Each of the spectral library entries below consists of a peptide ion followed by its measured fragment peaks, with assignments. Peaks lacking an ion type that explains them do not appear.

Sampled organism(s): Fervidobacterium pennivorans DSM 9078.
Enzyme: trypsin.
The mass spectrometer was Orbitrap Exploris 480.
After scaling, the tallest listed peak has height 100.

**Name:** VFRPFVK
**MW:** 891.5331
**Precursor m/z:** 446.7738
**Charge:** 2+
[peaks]
MZ=129.1022|INT=100 = y1-H2O
MZ=147.1127|INT=64 = y1
MZ=130.0862|INT=54 = y1-NH3
MZ=647.3669|INT=21 = b5
MZ=718.4373|INT=19 = a6
MZ=120.0810|INT=13 = F immonium
MZ=746.4349|INT=11 = b6
MZ=793.4693|INT=9 = y6
MZ=403.2465|INT=7 = b3
MZ=219.1492|INT=4 = a2
MZ=246.1814|INT=4 = y2
MZ=646.4028|INT=4 = y5
END
Chance of being right: 95%

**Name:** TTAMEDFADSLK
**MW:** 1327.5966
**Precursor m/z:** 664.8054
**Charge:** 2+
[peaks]
MZ=185.0918|INT=100 = b2-H2O
MZ=130.0861|INT=99 = y1-NH3
MZ=924.4294|INT=91 = y8
MZ=1126.5065|INT=89 = y10
MZ=129.1020|INT=80 = y1-H2O
MZ=256.1287|INT=78 = b3-H2O
MZ=1055.4692|INT=69 = y9
MZ=120.0806|INT=67 = F immonium
MZ=175.1071|INT=61 = a2
MZ=795.3876|INT=55 = y7
MZ=203.1031|INT=50 = b2
MZ=147.1125|INT=49 = y1
MZ=680.3588|INT=29 = y6
MZ=274.1393|INT=28 = b3
MZ=347.2282|INT=23 = y3
MZ=533.2923|INT=21 = y5
MZ=462.2555|INT=19 = y4
MZ=906.4198|INT=19 = y8-H2O
MZ=260.1960|INT=16 = y2
END
Chance of being right: 99%